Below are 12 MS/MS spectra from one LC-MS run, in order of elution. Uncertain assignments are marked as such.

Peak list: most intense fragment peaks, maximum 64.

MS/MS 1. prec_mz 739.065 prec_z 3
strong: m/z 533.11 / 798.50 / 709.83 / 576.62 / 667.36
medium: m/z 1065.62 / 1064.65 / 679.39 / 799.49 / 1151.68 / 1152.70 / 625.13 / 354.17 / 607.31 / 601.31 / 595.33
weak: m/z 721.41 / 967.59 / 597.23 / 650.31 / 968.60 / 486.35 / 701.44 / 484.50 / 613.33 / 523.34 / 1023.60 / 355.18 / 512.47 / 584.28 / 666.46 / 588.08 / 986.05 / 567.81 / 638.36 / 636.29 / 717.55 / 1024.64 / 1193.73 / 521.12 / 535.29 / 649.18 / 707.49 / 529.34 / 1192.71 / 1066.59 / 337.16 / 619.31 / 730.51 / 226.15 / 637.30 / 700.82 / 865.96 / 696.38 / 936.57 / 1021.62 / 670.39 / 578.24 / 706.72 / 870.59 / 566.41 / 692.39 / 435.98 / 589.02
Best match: [+229.1629]-QQPSQPQQPPPTQQAVAR (90%)
PTMs: a TMT 6/10/11-plex tag on the N-terminus | Specificity: one end was not made by the enzyme | Order taken from the database: Q1-Q2, P3-S4, P6-Q7, P10-R18
Peak labels:
m/z 484.50: y9++
m/z 486.35: b2+
m/z 533.11: y10++
m/z 576.62: b8++
m/z 625.13: b9++
m/z 670.39: b4+
m/z 709.83: y13++
m/z 798.50: b5+
m/z 799.49: b5+ iso1
m/z 967.59: y9+
m/z 1023.60: b7+
m/z 1024.64: b7+ iso1
m/z 1064.65: y10+
m/z 1151.68: b8+
m/z 1192.71: y11+

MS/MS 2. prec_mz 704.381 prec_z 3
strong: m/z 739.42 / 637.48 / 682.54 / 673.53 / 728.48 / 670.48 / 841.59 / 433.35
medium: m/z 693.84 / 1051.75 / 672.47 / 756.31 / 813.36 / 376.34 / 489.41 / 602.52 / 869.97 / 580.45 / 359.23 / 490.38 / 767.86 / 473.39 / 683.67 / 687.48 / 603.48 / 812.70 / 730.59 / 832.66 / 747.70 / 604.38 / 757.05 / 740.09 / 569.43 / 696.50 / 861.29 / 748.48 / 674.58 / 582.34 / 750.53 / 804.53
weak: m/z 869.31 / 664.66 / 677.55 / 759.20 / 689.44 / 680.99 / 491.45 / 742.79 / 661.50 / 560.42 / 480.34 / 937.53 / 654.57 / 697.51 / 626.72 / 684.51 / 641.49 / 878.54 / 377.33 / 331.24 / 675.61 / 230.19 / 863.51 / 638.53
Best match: [+229.1629]-ISGLDYVDSALLMGRDR at M+1 (30%)
Peak labels:
m/z 582.34: b4-H2O+
m/z 673.53: b11-H2O++
m/z 682.54: b11++
m/z 756.31: y13++
m/z 804.53: b13++
m/z 812.70: y14++
m/z 878.54: b6+

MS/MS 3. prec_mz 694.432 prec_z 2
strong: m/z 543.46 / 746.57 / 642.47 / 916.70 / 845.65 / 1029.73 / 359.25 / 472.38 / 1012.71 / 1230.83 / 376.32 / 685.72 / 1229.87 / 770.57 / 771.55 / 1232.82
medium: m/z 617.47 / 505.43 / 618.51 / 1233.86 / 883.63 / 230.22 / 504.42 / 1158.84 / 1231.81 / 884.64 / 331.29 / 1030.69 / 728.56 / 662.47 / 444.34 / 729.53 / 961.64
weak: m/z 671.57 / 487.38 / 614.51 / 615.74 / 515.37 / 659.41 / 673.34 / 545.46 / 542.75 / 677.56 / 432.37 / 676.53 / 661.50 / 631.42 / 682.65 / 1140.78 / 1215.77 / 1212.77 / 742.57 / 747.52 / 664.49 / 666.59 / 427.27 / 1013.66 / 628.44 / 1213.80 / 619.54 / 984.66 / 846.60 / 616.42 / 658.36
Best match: [+229.1629]-ELAVQIQ[+0.9840]K[+229.1629] (85%); or [+229.1629]-ELAVQ[+0.9840]IQK[+229.1629] (15%)
The fragments leave the site open.
PTMs: a TMT 6/10/11-plex tag on the N-terminus, deamidation on Q7 and a TMT 6/10/11-plex tag on K8 | Order taken from the database: none
Peak labels (best match):
m/z 331.29: a1+
m/z 359.25: b1+
m/z 376.32: y1+
m/z 444.34: a2+
m/z 472.38: b2+
m/z 487.38: y2-H2O+
m/z 505.43: y2+
m/z 515.37: a3+ or y7++
m/z 543.46: b3+
m/z 614.51: a4+
m/z 618.51: y3+
m/z 619.54: y3+ iso1
m/z 642.47: b4+
m/z 685.72: precursor-H2O++
m/z 728.56: y4-H2O+
m/z 742.57: a5+
m/z 746.57: y4+
m/z 747.52: y4+ iso1
m/z 770.57: b5+
m/z 845.65: y5+
m/z 846.60: y5+ iso1
m/z 883.63: b6+
m/z 916.70: y6+
m/z 984.66: a7+
m/z 1012.71: b7+
m/z 1013.66: b7+ iso1
m/z 1029.73: y7+
m/z 1030.69: y7+ iso1

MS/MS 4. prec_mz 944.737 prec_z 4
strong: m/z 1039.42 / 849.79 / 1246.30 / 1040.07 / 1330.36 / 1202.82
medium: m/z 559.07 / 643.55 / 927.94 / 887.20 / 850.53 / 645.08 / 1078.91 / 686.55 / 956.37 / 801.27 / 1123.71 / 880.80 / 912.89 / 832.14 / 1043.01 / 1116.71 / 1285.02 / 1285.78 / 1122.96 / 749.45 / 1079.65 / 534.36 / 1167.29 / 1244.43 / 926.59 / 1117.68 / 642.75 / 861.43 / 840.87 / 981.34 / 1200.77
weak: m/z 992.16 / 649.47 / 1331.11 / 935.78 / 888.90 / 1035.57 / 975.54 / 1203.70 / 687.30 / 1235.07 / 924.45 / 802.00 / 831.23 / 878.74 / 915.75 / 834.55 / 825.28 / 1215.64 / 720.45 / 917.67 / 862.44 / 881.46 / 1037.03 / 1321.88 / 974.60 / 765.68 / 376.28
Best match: [+229.1629]-MGGTDAVITNVSGSVSSAGRPASASPAPNANADGTK[+229.1629] at M+2 (50%); or [+229.1629]-MGGTDAVITNVSGSVSSAGRPASASPAPN[+0.9840]ANADGTK[+229.1629] at M+1 (20%); or [+229.1629]-MGGTDAVITN[+0.9840]VSGSVSSAGRPASASPAPNANADGTK[+229.1629] at M+1 (15%)
The extra dalton could be deamidation or an isotope peak.
Peak labels (best match):
m/z 376.28: y1+
m/z 534.36: y3+
m/z 559.07: y9++
m/z 649.47: y4+
m/z 686.55: y12++
m/z 720.45: y5+
m/z 765.68: y14++
m/z 834.55: y6+
m/z 849.79: y16++
m/z 861.43: b7+
m/z 862.44: b7+ iso1
m/z 956.37: y18++ or b8-H2O+
m/z 974.60: b8+
m/z 1039.42: b20++
m/z 1116.71: y9+
m/z 1117.68: y9+ iso1
m/z 1122.96: b22++

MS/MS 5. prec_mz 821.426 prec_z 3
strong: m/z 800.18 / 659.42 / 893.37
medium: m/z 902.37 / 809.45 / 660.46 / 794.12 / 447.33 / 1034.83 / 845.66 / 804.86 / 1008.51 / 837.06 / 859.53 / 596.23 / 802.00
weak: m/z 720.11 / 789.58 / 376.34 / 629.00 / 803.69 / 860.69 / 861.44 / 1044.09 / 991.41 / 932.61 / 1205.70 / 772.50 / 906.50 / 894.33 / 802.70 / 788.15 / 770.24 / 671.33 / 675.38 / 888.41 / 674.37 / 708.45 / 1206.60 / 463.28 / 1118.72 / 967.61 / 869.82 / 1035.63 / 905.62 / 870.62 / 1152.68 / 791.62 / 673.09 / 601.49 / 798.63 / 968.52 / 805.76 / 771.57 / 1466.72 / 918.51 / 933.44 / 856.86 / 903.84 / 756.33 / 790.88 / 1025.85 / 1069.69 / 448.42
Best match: [+229.1629]-DNGGM[+15.9949]LVWSPYHSIPDAK[+229.1629] at M+1 (85%); or [+229.1629]-DN[+0.9840]GGM[+15.9949]LVWSPYHSIPDAK[+229.1629] (10%)
The extra dalton could be deamidation or an isotope peak.
PTMs: a TMT 6/10/11-plex tag on the N-terminus, oxidation on M5 and a TMT 6/10/11-plex tag on K18 | Order taken from the database: D1-V7, P10-H12, P15-D16
Peak labels (best match):
m/z 376.34: y1+
m/z 447.33: y2+
m/z 448.42: y2+ iso1
m/z 629.00: y9++
m/z 659.42: y4+
m/z 660.46: y4+ iso1
m/z 772.50: y5+
m/z 802.00: b12++
m/z 845.66: b13++
m/z 859.53: y6+
m/z 860.69: y6+ iso1
m/z 893.37: b14-H2O++ or b14-NH3++
m/z 902.37: b14++
m/z 932.61: b7+
m/z 933.44: b7+ iso1
m/z 1034.83: b17-H2O++ or b17-NH3++
m/z 1118.72: b8+
m/z 1205.70: b9+
m/z 1206.60: b9+ iso1

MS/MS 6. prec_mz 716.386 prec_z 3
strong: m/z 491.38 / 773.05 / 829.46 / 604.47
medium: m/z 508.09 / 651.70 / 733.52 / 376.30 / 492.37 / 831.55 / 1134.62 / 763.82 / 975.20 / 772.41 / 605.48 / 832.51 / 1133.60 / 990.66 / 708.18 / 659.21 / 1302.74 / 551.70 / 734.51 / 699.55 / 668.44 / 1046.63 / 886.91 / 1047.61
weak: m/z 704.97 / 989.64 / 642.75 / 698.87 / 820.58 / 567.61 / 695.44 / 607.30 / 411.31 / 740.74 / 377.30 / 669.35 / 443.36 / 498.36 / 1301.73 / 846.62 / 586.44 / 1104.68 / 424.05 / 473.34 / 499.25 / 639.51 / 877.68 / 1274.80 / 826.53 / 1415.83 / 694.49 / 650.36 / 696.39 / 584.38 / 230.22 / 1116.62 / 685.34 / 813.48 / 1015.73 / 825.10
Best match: EPVQTLYSQSPALELDK[+229.1629] (99%)
PTMs: a TMT 6/10/11-plex tag on K17 | Order taken from the database: E1-L6, S8-Q9, P11-A12
Peak labels:
m/z 376.30: y1+
m/z 377.30: y1+ iso1
m/z 424.05: y5++
m/z 473.34: y2-H2O+
m/z 491.38: y2+
m/z 492.37: y2+ iso1
m/z 508.09: y7++
m/z 551.70: y8++
m/z 586.44: y3-H2O+
m/z 604.47: y3+
m/z 605.48: y3+ iso1
m/z 651.70: b12++
m/z 659.21: y10++
m/z 668.44: b6+
m/z 669.35: b6+ iso1
m/z 698.87: b13-H2O++
m/z 708.18: b13++
m/z 733.52: y4+
m/z 734.51: y4+ iso1
m/z 740.74: y11++
m/z 772.41: b14++
m/z 813.48: b7-H2O+
m/z 831.55: b7+
m/z 832.51: b7+ iso1
m/z 846.62: y5+
m/z 877.68: b16-H2O++
m/z 886.91: b16++
m/z 1046.63: b9+
m/z 1116.62: b10-NH3+
m/z 1133.60: b10+
m/z 1301.73: b12+

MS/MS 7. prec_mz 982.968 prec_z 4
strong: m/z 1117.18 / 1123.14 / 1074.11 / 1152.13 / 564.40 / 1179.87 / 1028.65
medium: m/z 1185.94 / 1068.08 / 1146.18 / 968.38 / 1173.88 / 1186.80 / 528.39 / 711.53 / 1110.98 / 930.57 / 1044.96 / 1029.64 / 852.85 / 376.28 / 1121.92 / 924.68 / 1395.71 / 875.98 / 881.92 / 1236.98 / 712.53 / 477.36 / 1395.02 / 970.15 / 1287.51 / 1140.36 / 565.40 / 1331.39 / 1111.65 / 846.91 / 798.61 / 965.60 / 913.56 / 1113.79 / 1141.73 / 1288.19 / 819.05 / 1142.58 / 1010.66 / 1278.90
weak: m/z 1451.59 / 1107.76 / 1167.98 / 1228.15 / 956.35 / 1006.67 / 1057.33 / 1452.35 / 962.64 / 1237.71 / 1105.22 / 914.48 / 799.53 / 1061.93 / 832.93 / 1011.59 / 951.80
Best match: NQIHLFSEPQFQGHSQSFEETTSQIDDSFSTK[+229.1629] (90%)
PTMs: a TMT 6/10/11-plex tag on K32 | Order taken from the database: N1-S15, Q16-F18, E20-T21, S23-Q24
Peak labels:
m/z 376.28: y1+
m/z 477.36: y2+
m/z 564.40: y3+
m/z 565.40: y3+ iso1
m/z 711.53: y4+
m/z 798.61: y5+
m/z 799.53: y5+ iso1
m/z 875.98: b15++
m/z 913.56: y6+
m/z 914.48: y6+ iso1
m/z 1010.66: y7-H2O+
m/z 1028.65: y7+
m/z 1029.64: y7+ iso1
m/z 1057.33: b18++
m/z 1121.92: b19++
m/z 1141.73: y8+
m/z 1236.98: b21++
m/z 1287.51: b22++
m/z 1395.02: b24++
m/z 1451.59: b25++ or b12-H2O+

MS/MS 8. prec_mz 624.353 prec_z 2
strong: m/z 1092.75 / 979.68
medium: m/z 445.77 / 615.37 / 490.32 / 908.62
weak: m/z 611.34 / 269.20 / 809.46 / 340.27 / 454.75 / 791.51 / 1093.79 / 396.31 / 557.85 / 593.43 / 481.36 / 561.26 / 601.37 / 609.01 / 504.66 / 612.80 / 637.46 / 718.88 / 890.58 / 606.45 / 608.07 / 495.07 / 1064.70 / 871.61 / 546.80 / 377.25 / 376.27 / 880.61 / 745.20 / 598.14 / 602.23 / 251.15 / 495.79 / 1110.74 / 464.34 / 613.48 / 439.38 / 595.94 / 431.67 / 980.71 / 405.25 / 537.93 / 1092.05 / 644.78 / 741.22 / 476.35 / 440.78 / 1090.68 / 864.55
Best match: [+229.1629]-FSFPTVALH (99%)
PTMs: a TMT 6/10/11-plex tag on the N-terminus | Specificity: one end was not made by the enzyme | Order taken from the database: S2-F3, P4-T5
Peak labels:
m/z 269.20: y2+
m/z 340.27: y3+
m/z 377.25: b1+
m/z 593.43: b3-H2O+
m/z 611.34: b3+
m/z 615.37: precursor-H2O++
m/z 637.46: y6+
m/z 791.51: b5-H2O+
m/z 809.46: b5+
m/z 871.61: y8+
m/z 880.61: a6+
m/z 890.58: b6-H2O+
m/z 908.62: b6+
m/z 979.68: b7+
m/z 980.71: b7+ iso1
m/z 1064.70: a8+
m/z 1092.75: b8+
m/z 1093.79: b8+ iso1

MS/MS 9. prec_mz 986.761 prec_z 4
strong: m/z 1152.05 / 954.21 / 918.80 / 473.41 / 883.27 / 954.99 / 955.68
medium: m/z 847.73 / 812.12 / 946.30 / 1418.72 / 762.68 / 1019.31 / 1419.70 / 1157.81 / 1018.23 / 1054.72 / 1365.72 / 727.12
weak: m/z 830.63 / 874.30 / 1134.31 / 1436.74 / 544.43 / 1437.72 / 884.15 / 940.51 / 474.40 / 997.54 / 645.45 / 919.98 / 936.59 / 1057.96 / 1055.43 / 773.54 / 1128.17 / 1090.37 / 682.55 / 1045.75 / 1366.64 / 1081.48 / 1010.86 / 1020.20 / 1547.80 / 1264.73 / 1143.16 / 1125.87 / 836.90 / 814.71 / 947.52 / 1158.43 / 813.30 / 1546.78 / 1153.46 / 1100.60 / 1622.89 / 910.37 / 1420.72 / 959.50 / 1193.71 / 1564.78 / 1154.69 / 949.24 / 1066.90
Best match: [+229.1629]-QYYQQPTATAAAVAAAAQPQPSVAETYYQTAPK[+229.1629] at M+1 (50%); or [+229.1629]-QYYQ[+0.9840]QPTATAAAVAAAAQPQPSVAETYYQTAPK[+229.1629] (15%); or [+229.1629]-QYYQQPTATAAAVAAAAQ[+0.9840]PQPSVAETYYQTAPK[+229.1629] (10%)
Peak labels (best match):
m/z 473.41: y2+
m/z 474.40: y2+ iso1
m/z 544.43: y3+
m/z 645.45: y4+
m/z 727.12: b11++
m/z 762.68: b12++
m/z 773.54: y5+
m/z 812.12: b13++ or b4+
m/z 847.73: b14++
m/z 883.27: b15++
m/z 918.80: b16++
m/z 936.59: y6+
m/z 940.51: b5+
m/z 954.21: b17++
m/z 1018.23: b18++
m/z 1019.31: y16++
m/z 1054.72: y17++
m/z 1090.37: y18++
m/z 1125.87: y19++
m/z 1622.89: b13+

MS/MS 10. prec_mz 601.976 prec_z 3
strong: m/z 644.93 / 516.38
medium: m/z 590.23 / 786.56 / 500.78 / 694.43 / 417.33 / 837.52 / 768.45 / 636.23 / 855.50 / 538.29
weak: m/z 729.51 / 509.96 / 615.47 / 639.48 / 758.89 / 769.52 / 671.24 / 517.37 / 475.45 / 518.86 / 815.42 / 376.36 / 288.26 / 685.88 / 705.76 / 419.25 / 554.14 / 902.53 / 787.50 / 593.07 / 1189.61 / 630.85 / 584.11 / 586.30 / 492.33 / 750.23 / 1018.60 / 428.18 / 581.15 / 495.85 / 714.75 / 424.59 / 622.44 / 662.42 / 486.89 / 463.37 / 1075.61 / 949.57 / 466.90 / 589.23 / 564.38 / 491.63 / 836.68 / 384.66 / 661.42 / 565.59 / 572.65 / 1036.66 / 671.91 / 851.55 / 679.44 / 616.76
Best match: [+229.1629]-DFFQ[+0.9840]SYGNVVELR (99%)
PTMs: a TMT 6/10/11-plex tag on the N-terminus and deamidation on Q4 | Order taken from the database: D1-F2, L12-R13
Peak labels:
m/z 288.26: y2+
m/z 417.33: y3+
m/z 475.45: y8++
m/z 492.33: b2+
m/z 500.78: b6-H2O++
m/z 509.96: b6++ or y9-H2O++
m/z 516.38: y4+
m/z 517.37: y4+ iso1
m/z 518.86: y9++
m/z 538.29: b7++
m/z 586.30: b8-H2O++
m/z 615.47: y5+
m/z 639.48: b3+
m/z 644.93: b9++
m/z 694.43: b10++
m/z 729.51: y6+
m/z 758.89: b11++
m/z 768.45: b4+
m/z 786.56: y7+
m/z 787.50: y7+ iso1
m/z 837.52: b5-H2O+
m/z 855.50: b5+
m/z 949.57: y8+
m/z 1036.66: y9+
m/z 1075.61: b7+
m/z 1189.61: b8+

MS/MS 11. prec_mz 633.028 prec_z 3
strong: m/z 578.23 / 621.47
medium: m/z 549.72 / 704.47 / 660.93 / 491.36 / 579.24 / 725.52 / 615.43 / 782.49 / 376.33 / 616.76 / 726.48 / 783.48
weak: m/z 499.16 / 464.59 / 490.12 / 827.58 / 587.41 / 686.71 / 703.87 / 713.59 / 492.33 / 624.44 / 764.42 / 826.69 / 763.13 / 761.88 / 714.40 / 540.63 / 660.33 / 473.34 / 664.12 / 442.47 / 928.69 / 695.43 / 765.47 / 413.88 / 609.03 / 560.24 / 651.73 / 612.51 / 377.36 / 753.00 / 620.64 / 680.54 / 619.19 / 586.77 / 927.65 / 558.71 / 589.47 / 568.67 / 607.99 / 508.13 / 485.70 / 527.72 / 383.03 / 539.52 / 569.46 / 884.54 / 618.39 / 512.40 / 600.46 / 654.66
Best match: [+229.1629]-IQQ[+0.9840]ILTSTGFSDK[+229.1629] (50%); or [+229.1629]-IQ[+0.9840]QILTSTGFSDK[+229.1629] (45%)
The fragments leave the site open.
Peak labels (best match):
m/z 376.33: y1+
m/z 377.36: y1+ iso1
m/z 464.59: b6++
m/z 473.34: y2-H2O+
m/z 491.36: y2+
m/z 492.33: y2+ iso1
m/z 549.72: b8-H2O++
m/z 578.23: y3+ or b9-H2O++
m/z 600.46: b3+
m/z 713.59: b4+
m/z 725.52: y4+
m/z 764.42: y5-H2O+
m/z 782.49: y5+
m/z 927.65: b6+

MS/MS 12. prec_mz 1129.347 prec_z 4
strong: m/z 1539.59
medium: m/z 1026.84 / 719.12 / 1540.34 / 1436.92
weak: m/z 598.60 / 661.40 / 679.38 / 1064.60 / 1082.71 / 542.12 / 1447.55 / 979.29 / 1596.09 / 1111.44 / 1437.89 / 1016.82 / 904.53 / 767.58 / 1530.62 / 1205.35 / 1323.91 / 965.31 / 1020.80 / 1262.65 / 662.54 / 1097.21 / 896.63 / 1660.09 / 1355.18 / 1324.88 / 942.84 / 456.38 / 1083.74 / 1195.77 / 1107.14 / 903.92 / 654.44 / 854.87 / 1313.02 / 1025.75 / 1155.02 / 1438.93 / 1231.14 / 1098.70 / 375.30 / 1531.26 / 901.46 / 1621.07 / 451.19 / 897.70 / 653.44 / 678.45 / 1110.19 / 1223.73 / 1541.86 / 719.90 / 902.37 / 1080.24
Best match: [+229.1629]-IIPTLEEGLQLPSPTATSQLPLESDAVEC[+57.0215]LN[+0.9840]YQHYK[+229.1629] (50%); or [+229.1629]-IIPTLEEGLQLPSPTATSQLPLESDAVEC[+57.0215]LNYQ[+0.9840]HYK[+229.1629] (25%); or [+229.1629]-IIPTLEEGLQLPSPTATSQLPLESDAVEC[+57.0215]LNYQHYK[+229.1629] at M+1 (15%)
Peak labels (best match):
m/z 456.38: b2+
m/z 598.60: y7++ or b9++
m/z 719.12: b11++
m/z 767.58: b5+
m/z 896.63: b6+
m/z 897.70: b6+ iso1
m/z 1026.84: y25+++
m/z 1262.65: y19++
m/z 1323.91: b10+
m/z 1324.88: b10+ iso1
m/z 1436.92: b11+
m/z 1437.89: b11+ iso1
m/z 1539.59: y25++

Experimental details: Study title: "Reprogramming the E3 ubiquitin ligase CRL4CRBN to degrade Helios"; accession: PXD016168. The origin of the sample is Homo sapiens. Recorded for this sample: run type: fraction series; strain: Jurkat; material: cells; health: T-cell acute lymphoblastic leukemia cell line; time: 4 hours; tmt channels: vehicle (DMSO) x3, ALV1 1 µM, ALV2 1 µM; fraction: 17. The enzyme used for digestion was trypsin. Instrument and fragmentation method: Orbitrap Fusion Lumos, CID. The fragment scans are low resolution (about ±0.5 m/z).